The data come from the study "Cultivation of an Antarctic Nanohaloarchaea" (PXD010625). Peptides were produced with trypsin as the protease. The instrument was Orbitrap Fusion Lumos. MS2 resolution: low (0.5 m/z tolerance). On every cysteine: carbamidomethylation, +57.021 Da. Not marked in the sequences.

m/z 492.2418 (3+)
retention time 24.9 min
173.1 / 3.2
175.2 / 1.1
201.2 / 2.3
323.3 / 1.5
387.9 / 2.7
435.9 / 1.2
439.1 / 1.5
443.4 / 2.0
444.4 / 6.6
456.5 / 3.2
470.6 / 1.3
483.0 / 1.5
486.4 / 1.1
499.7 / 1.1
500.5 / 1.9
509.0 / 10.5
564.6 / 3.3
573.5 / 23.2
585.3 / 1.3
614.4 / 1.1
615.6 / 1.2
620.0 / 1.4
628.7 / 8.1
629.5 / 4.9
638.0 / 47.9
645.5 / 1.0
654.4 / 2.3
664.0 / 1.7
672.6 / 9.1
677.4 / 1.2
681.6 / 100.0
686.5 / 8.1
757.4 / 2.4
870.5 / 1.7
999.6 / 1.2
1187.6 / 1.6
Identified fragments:
m/z 387.9: y6 2+
m/z 444.4: y7 2+
m/z 509.0: y8 2+
m/z 573.5: y9 2+
m/z 638.0: y10 2+
m/z 681.6: y11 2+
m/z 201.2: b2
m/z 757.4: y6-NH3
m/z 628.7: y10-H2O 2+
m/z 173.1: a2
m/z 672.6: y11-H2O 2+ or y11-NH3 2+
Possible peptides:
1. LSEEELENARER (99%)
Mods: none
Chemical formula: C59H99N19O25
Calculated mass: 1473.7059 Da
Precursor mass error: -1.6 ppm
Bonds covered: 6 of 11
Observed mass: 1473.704 Da